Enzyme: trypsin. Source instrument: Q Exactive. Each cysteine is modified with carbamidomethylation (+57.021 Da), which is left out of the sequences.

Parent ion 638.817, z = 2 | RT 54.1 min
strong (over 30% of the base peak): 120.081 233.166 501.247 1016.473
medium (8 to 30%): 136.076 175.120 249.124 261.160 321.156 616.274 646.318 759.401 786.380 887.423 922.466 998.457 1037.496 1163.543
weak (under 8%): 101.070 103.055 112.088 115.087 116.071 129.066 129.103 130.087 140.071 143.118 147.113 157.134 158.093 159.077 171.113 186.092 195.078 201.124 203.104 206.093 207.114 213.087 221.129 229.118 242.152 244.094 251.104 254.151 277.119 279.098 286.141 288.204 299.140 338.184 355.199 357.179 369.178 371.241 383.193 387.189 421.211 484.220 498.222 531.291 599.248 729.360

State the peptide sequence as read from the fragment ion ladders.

Precursor m/z 638.817 at 2+ works out to 1275.619 Da neutral mass.

The y series goes from the C-terminus, and its starting value is water plus a proton (19.018):
y1 175.120: +156.102 = R
y2 338.184: +163.064 = Y
y3 501.247: +163.063 = Y
y4 616.274: +115.027 = D
y5 729.360: +113.086 = L/I
y6 786.380: +57.020 = G
y7 887.423: +101.043 = T
y8 1016.473: +129.050 = E
y9 1163.543: +147.070 = F
Going from the last y ion to the whole peptide (MH+): 113.08 = L/I

The assignment is LFETGLDYYR, and calculation gives its mass as 1275.614 Da. Note that the steps do not separate L from I.

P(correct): 0.99
Explained peaks: 120.081 F immonium; 233.166 a2; 501.247 y3; 1016.473 y8; 887.423 y7; 175.120 y1; 136.076 Y immonium; 786.380 y6; 261.160 b2; 616.274 y4; 998.457 y8-H2O; 249.124 internal FE-CO; 1163.543 y9; 321.156 y2-NH3; 286.141 internal GLD; 143.118 internal GL-CO; 251.104 internal DY-CO; 277.119 internal FE; 158.093 y1-NH3; 338.184 y2; 484.220 y3-NH3; 171.113 internal GL; 279.098 internal DY; 729.360 y5; 229.118 internal LD; 387.189 internal TGLD; 112.088 R-NH3 immonium; 201.124 internal LD-CO; 599.248 y4-NH3; 159.077 internal TG